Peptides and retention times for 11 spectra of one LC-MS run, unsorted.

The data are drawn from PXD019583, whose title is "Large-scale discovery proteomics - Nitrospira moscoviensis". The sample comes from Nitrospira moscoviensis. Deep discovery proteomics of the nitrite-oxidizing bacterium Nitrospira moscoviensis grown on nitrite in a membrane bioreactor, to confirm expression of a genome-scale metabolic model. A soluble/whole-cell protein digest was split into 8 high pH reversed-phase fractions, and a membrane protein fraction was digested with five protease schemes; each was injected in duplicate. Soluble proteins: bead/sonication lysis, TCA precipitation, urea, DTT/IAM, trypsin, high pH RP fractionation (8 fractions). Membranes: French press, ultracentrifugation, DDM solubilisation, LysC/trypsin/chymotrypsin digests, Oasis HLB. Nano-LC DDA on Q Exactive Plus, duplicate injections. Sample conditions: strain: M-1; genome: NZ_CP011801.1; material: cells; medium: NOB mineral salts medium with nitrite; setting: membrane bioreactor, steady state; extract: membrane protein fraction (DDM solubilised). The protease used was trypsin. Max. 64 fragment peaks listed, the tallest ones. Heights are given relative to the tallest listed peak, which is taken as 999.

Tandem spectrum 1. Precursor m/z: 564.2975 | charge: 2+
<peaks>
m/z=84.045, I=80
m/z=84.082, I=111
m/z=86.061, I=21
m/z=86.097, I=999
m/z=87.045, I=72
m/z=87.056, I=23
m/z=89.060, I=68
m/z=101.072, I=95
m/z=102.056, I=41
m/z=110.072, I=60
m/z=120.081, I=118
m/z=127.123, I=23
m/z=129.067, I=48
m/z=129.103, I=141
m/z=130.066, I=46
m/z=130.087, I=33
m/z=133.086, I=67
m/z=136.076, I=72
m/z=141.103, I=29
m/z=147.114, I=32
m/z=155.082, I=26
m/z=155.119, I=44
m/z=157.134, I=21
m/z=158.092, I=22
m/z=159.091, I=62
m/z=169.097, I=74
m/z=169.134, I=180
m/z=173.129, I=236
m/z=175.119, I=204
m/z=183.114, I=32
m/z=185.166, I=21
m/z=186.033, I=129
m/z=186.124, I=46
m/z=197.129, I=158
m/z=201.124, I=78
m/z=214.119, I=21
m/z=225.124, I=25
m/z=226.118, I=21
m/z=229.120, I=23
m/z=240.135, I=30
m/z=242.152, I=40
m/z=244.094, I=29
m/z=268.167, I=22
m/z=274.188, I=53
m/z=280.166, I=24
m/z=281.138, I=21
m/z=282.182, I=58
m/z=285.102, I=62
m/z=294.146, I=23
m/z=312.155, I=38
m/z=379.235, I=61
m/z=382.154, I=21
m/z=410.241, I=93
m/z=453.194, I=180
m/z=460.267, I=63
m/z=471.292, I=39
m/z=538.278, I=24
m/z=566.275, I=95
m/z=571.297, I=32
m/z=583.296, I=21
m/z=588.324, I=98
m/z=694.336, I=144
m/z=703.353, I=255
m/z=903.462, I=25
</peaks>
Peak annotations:
84.045  a1
86.097  Imm-L/I
101.072  Imm-Q
158.092  y1-NH3
159.091  Imm-W
173.129  internal-IS-CO
175.119  y1
183.114  internal-IS-H2O
197.129  a2
201.124  internal-IS
225.124  b2
229.120  internal-ID
244.094  internal-DQ
274.188  y2
294.146  b3-H2O
312.155  b3
460.267  y3
571.297  y4-NH3
588.324  y4
703.353  y5
903.462  y7
Hits:
- [Gln->pyro-Glu]-QISIDQWVR - very strong
RT: 36.5 min

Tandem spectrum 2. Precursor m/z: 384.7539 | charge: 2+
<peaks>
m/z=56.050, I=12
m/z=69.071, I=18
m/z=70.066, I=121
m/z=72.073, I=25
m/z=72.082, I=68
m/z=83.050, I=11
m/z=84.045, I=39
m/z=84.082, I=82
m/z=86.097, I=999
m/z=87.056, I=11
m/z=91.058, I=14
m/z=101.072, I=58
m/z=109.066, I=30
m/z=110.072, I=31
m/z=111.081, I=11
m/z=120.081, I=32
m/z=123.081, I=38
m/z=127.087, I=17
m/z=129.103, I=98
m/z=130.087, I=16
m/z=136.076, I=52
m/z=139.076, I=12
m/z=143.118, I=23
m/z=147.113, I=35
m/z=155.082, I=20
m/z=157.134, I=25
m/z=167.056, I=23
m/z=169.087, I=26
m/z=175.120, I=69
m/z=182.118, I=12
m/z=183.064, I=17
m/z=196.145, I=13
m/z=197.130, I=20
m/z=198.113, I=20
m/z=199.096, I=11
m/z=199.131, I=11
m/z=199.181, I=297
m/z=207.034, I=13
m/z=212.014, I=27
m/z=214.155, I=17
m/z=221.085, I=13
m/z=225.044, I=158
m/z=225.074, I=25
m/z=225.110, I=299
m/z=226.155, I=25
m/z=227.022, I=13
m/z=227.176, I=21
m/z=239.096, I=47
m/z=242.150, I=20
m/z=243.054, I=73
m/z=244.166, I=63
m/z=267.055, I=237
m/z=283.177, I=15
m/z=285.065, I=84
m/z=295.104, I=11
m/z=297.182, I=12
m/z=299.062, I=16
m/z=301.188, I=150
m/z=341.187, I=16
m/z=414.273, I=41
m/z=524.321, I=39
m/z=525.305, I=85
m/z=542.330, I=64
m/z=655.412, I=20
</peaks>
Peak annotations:
70.066  Imm-P
84.045  Imm-Q-NH3
84.082  Imm-K-NH3
86.097  Imm-L/I
101.072  Imm-Q
127.087  internal-GP-CO
129.103  y1-H2O
130.087  y1-NH3
147.113  y1
155.082  internal-GP
199.181  a2
214.155  internal-IQ-CO
226.155  y2-H2O
227.176  b2
242.150  internal-IQ
244.166  y2
283.177  y3-H2O
301.188  y3
414.273  y4
525.305  y5-NH3
542.330  y5
655.412  y6
Hits:
- LIQIGPK - very strong
RT: 14.4 min

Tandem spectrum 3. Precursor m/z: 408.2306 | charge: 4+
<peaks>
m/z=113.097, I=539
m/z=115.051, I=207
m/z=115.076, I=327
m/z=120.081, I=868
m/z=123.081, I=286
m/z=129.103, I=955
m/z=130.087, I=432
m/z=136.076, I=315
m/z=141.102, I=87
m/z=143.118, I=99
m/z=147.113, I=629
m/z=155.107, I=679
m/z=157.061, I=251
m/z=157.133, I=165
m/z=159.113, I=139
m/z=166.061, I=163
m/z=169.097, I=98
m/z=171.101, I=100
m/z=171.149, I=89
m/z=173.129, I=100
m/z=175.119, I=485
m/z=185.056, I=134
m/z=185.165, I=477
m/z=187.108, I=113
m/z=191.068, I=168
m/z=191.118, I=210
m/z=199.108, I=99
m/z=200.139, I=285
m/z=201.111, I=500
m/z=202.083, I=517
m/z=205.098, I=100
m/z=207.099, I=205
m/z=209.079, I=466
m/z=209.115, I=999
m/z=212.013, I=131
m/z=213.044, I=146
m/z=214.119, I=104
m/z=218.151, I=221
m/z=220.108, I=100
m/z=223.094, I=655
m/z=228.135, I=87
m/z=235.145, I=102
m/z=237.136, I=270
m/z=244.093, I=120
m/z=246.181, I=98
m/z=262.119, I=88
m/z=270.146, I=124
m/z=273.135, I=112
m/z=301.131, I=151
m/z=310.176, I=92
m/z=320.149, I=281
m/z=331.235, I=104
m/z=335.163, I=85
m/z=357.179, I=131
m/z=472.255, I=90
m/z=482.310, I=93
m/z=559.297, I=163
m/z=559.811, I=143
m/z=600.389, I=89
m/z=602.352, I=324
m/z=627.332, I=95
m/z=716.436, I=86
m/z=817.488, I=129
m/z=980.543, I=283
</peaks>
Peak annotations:
129.103  y1-H2O
130.087  y1-NH3
136.076  Imm-Y
147.113  y1
159.113  a2
169.097  b2-H2O
187.108  b2
200.139  y2-H2O
218.151  y2
331.235  y3
559.297  y9^2
716.436  y6
817.488  y7
980.543  y8
Hits:
- VSNIVHYTKQELAK - very strong
RT: 14.7 min

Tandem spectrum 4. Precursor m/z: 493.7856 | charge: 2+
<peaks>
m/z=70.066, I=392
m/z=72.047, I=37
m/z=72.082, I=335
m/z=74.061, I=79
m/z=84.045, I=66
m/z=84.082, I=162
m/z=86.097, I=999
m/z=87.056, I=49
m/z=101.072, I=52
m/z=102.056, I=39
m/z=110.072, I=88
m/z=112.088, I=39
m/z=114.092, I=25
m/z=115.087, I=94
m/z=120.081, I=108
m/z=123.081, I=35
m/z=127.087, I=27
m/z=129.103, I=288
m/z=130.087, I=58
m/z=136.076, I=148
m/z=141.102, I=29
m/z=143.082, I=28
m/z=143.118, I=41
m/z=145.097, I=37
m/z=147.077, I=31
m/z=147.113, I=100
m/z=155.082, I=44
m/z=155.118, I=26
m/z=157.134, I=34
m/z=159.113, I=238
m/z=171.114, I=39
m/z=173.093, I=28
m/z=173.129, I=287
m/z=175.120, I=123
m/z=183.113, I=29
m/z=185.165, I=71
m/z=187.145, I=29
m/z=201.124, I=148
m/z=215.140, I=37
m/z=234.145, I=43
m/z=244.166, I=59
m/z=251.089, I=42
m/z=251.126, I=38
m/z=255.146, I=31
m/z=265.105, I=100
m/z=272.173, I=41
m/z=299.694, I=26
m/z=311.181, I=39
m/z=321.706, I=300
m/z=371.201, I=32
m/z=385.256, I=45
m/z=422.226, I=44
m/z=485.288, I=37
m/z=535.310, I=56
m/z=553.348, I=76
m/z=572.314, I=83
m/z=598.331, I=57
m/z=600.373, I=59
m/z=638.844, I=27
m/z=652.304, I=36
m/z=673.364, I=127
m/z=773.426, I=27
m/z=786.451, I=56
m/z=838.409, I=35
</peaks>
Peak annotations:
70.066  Imm-P
72.082  Imm-V
74.061  Imm-T
86.097  Imm-L/I
112.088  Imm-R-NH3
127.087  internal-GP-CO
155.082  internal-GP
173.129  a2
175.120  y1
183.113  b2-H2O
187.145  internal-IT-CO
201.124  b2
215.140  internal-IT
485.288  y5
572.314  y6
673.364  y7
786.451  y8
Hits:
- SLITSGPVGR - very strong
RT: 16.9 min

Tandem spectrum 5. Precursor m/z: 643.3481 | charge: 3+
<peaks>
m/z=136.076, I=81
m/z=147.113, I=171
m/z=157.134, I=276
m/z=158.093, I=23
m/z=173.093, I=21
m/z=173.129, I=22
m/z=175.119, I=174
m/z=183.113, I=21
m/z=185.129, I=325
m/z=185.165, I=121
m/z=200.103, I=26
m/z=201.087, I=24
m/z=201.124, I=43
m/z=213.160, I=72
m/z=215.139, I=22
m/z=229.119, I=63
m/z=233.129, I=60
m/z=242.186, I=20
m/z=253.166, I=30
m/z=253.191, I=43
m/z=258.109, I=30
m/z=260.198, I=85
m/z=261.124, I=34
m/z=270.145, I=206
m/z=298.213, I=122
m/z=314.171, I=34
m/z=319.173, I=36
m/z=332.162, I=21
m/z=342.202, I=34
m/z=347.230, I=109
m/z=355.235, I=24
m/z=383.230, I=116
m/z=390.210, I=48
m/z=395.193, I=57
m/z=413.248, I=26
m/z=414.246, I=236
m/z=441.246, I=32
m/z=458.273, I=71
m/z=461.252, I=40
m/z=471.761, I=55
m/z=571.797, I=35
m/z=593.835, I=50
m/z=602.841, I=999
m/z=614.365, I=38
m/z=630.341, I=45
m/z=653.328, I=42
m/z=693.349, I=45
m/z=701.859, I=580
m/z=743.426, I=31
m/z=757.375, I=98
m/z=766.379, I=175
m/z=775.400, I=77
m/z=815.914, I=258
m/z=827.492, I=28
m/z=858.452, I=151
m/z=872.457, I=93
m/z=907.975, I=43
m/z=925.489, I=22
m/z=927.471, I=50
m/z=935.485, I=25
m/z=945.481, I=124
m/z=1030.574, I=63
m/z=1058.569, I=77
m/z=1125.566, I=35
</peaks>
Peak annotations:
136.076  Imm-Y
157.134  a2
158.093  y1-NH3
173.093  internal-AE-CO
175.119  y1
185.129  b2
185.165  internal-IV-CO
201.087  internal-AE
201.124  internal-VE-CO
213.160  internal-IV
229.119  internal-VE
233.129  internal-PY-CO
261.124  internal-PY
298.213  b3
332.162  internal-PYA
342.202  internal-IVE
383.230  internal-VPSV
414.246  y8^2
441.246  y4-NH3
458.273  y4
471.761  y9^2
571.797  y11^2
614.365  y6
653.328  y12^2
693.349  y13-NH3^2
701.859  y13^2
757.375  y14-H2O^2
766.379  y14^2
775.400  b15-H2O^2
815.914  y15^2
827.492  y8
872.457  y16^2
907.975  y17^2
925.489  y9-NH3
1125.566  y11-NH3
Hits:
- LAIVEPYAEDGRGVPSVR - very strong
RT: 24.0 min

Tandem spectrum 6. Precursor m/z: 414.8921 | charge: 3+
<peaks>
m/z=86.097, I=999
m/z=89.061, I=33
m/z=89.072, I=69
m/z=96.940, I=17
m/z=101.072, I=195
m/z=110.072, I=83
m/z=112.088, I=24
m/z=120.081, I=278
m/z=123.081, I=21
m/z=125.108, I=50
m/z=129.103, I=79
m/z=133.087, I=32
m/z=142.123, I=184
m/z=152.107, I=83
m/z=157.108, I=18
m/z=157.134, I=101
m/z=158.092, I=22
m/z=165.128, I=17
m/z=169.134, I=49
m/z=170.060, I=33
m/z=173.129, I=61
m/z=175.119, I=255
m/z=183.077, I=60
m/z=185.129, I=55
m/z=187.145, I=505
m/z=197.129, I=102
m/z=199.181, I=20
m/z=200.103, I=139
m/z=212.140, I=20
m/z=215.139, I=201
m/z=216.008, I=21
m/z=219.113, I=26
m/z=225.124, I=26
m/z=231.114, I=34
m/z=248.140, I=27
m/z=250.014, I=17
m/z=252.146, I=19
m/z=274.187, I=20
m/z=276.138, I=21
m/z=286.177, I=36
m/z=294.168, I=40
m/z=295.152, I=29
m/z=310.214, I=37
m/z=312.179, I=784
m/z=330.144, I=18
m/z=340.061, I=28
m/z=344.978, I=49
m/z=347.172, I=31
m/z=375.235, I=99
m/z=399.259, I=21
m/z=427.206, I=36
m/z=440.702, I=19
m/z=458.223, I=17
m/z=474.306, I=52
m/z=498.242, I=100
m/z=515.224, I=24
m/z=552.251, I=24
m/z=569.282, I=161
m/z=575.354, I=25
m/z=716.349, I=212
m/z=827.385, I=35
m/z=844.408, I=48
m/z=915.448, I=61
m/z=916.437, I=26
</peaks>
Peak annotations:
86.097  Imm-L/I
101.072  Imm-Q
110.072  Imm-H
112.088  Imm-R-NH3
120.081  Imm-F
157.108  y1-H2O
157.134  internal-LA-CO
158.092  y1-NH3
175.119  y1
185.129  internal-LA
187.145  a2
197.129  b2-H2O
200.103  internal-AQ
215.139  b2
219.113  internal-FA
276.138  y5-H2O^2
286.177  internal-TLA
294.168  y2-H2O
295.152  y2-NH3
310.214  b3-H2O
312.179  y2
347.172  internal-AQF
399.259  b4
427.206  y3
458.223  y8^2
498.242  y4
552.251  y5-NH3
569.282  y5
716.349  y6
827.385  y7-NH3
844.408  y7
915.448  y8
Hits:
- LTLAQFAADHR - very strong
RT: 21.2 min

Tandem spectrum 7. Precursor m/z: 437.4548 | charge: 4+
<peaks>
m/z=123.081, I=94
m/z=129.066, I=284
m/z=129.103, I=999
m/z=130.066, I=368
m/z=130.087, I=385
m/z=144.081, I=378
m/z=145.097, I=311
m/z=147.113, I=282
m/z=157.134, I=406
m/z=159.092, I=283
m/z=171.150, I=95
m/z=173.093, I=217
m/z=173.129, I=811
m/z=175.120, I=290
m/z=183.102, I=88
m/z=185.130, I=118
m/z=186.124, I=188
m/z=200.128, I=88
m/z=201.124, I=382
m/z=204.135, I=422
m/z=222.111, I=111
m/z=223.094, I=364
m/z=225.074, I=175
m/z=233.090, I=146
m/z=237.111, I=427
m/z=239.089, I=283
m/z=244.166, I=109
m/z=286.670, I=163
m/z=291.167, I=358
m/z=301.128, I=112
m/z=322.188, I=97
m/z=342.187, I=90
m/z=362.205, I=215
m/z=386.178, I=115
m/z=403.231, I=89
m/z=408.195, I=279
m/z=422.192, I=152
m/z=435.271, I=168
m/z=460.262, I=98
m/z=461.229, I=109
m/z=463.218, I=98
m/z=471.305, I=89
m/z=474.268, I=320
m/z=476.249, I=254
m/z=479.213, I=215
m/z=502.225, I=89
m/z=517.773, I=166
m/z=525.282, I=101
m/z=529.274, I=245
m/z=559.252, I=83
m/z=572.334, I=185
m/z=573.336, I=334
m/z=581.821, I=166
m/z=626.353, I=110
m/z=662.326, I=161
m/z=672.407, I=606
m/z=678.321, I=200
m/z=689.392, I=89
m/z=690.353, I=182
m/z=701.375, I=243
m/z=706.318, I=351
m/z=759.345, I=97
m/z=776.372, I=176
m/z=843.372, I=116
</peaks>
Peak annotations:
129.066  b2
129.103  y1-H2O
130.087  y1-NH3
147.113  y1
159.092  Imm-W
173.093  y4-NH3^2
186.124  y2-H2O
204.135  y2
291.167  y3
362.205  y4
476.249  y5
502.225  internal-TERD
662.326  y6
759.345  y13^2
776.372  y7
Hits:
- GATERDGFHNWNASGK - very strong
Likely co-fragmented peptide: TVVVAVER (2+), giving y1 175.120, b2 201.124, y3 403.231, y4 474.268, y5 573.336, y6 672.407
RT: 12.1 min

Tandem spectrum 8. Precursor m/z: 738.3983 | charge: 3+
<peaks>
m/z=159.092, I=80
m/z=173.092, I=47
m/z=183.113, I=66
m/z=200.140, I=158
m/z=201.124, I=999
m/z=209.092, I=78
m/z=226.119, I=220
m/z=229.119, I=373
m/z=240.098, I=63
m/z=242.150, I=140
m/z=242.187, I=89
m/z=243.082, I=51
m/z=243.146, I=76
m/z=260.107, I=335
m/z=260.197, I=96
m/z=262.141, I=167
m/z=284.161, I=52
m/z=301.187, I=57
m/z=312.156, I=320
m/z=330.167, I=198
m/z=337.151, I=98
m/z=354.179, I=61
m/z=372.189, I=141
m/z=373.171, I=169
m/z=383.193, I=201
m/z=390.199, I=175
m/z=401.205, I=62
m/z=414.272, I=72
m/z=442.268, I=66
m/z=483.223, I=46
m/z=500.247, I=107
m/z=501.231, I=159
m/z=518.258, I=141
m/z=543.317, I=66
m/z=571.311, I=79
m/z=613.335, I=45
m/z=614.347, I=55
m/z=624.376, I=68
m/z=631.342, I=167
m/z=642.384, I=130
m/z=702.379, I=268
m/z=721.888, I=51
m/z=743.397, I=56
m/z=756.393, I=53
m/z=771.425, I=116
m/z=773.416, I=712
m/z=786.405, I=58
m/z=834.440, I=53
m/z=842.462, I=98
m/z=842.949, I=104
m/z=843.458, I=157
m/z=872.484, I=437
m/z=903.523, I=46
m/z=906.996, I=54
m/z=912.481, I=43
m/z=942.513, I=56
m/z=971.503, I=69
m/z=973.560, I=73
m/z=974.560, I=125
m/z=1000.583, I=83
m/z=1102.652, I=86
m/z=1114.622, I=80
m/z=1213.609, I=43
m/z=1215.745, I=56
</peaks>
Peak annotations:
173.092  internal-TA
200.140  internal-AK
201.124  a2
229.119  b2
242.150  internal-LQ
242.187  internal-KL
243.146  internal-NK
262.141  y2
301.187  internal-TAK
312.156  b3-H2O
330.167  b3
372.189  y3-H2O
373.171  y3-NH3
383.193  b4-H2O
390.199  y3
401.205  b4
414.272  internal-LTAK
442.268  internal-AKLE
500.247  y4-H2O
501.231  y4-NH3
518.258  y4
613.335  y5-H2O
624.376  b6-H2O
631.342  y5
642.384  b6
702.379  y6
721.888  y13^2
771.425  b7
773.416  y7
786.405  y14^2
834.440  y15-NH3^2
842.462  b8
842.949  y15^2
843.458  y15^2+i
872.484  y8
906.996  y16^2
942.513  y17^2
971.503  b9
1000.583  y9
1114.622  y10
1213.609  b11
Hits:
- DLTAKLEAEQNKVAALQQDK - very strong
RT: 25.0 min

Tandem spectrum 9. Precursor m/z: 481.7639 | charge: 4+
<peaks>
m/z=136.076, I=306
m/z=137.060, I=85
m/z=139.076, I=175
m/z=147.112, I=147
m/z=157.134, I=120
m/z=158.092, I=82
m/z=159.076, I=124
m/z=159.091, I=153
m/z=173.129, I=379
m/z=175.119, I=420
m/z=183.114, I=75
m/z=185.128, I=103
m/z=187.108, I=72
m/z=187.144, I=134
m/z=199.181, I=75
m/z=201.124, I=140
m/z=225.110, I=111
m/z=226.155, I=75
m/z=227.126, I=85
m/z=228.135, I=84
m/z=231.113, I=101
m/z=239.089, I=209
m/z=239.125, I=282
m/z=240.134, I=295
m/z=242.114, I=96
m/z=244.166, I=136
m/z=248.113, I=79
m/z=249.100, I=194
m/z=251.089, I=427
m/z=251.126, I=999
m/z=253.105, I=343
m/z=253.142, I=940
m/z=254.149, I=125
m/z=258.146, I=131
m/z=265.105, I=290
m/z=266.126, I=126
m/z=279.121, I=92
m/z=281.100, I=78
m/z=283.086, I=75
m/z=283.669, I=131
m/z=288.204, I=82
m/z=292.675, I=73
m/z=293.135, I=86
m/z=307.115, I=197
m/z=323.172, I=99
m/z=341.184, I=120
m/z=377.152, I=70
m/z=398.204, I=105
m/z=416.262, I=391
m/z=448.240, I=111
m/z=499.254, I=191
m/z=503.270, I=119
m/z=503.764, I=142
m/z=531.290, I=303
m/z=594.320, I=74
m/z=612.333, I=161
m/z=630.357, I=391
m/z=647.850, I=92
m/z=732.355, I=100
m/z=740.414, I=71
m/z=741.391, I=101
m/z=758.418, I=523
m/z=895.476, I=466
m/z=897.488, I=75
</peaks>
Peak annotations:
158.092  y1-NH3
175.119  y1
240.134  b2-H2O
258.146  b2
288.204  y2
341.184  b3-H2O
398.204  b4-H2O
416.262  y3
448.240  y7^2
499.254  b5-H2O
503.270  y8-H2O^2
531.290  y4
612.333  y10^2
740.414  y6-H2O
741.391  y6-NH3
758.418  y6
895.476  y7
Hits:
- EKTGTIASLQHQVDQLR - very strong
RT: 21.7 min

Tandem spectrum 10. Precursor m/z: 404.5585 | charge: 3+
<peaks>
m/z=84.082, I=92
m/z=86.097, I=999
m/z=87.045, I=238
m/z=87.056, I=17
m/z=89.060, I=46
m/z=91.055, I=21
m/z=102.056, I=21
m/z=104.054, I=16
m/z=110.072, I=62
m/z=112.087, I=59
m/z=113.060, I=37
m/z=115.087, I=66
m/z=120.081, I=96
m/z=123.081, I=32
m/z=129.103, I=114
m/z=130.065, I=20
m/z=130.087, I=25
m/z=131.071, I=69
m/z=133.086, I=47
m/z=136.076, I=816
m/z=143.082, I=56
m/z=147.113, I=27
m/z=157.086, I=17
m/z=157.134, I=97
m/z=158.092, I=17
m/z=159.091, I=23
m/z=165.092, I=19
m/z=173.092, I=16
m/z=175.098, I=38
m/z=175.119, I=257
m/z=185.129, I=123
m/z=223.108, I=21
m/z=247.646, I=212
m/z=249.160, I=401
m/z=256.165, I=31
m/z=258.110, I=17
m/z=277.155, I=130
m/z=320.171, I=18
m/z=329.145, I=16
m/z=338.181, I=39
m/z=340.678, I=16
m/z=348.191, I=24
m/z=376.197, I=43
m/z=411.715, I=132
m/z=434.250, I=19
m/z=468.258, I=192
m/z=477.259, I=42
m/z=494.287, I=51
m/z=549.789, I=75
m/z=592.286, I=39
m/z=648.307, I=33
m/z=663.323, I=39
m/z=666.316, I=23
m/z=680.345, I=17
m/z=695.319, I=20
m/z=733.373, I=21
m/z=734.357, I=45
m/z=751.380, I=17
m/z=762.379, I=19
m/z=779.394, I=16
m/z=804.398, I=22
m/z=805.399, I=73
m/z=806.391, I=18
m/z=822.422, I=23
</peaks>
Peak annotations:
86.097  Imm-L/I
112.087  Imm-R-NH3
115.087  internal-AA-CO
136.076  Imm-Y
143.082  internal-AA
157.134  internal-LA-CO
158.092  y1-NH3
175.119  y1
185.129  internal-LA
247.646  y3^2
249.160  a2
256.165  internal-LAA
258.110  internal-AAD
277.155  b2
320.171  internal-YR
329.145  internal-AAAD
340.678  y5^2
348.191  internal-YLA
376.197  y6^2
411.715  y7^2
468.258  y8^2
477.259  y3-NH3
494.287  y3
549.789  y9^2
592.286  y4-NH3
663.323  y5-NH3
680.345  y5
733.373  y6-H2O
734.357  y6-NH3
751.380  y6
805.399  y7-NH3
822.422  y7
Hits:
- IYLAAADYRR - very strong
RT: 16.6 min

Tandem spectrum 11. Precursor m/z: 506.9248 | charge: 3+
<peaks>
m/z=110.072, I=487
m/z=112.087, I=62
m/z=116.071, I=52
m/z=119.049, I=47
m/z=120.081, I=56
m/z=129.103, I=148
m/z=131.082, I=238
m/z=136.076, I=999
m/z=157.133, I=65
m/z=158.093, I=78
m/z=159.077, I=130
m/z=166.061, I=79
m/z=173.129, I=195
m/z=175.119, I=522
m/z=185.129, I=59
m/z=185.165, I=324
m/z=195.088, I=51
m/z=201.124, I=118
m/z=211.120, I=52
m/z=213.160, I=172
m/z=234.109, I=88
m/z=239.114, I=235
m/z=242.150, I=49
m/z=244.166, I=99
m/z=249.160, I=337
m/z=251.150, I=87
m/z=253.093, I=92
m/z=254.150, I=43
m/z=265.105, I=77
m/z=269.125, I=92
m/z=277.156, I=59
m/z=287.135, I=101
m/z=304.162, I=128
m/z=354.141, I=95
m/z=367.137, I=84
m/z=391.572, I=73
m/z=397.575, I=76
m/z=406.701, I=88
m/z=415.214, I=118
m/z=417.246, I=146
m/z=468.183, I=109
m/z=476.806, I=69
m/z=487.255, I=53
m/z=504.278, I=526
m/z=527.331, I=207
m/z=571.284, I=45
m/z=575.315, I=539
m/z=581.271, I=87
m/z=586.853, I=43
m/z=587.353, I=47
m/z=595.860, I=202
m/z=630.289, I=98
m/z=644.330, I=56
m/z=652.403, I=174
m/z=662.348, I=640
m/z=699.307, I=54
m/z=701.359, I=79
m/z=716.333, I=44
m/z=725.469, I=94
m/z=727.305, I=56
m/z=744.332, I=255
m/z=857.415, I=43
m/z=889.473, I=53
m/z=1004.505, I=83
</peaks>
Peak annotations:
110.072  Imm-H
112.087  Imm-R-NH3
131.082  internal-SA-CO
136.076  Imm-Y
158.093  y1-NH3
159.077  internal-SA
173.129  internal-IS-CO
175.119  y1
201.124  internal-IS
211.120  internal-TH-CO
239.114  internal-TH
249.160  a2
253.093  internal-HD
277.156  b2
287.135  y2-NH3
304.162  y2
354.141  internal-THD
367.137  internal-HDN
417.246  y3
468.183  internal-THDN
487.255  y4-NH3
504.278  y4
571.284  y10^2
575.315  y5
630.289  b5
662.348  y6
716.333  a6
727.305  b6-NH3
744.332  b6
857.415  b7
889.473  y8
1004.505  y9
Hits:
- YLTHDNISASLER - very strong
RT: 17.8 min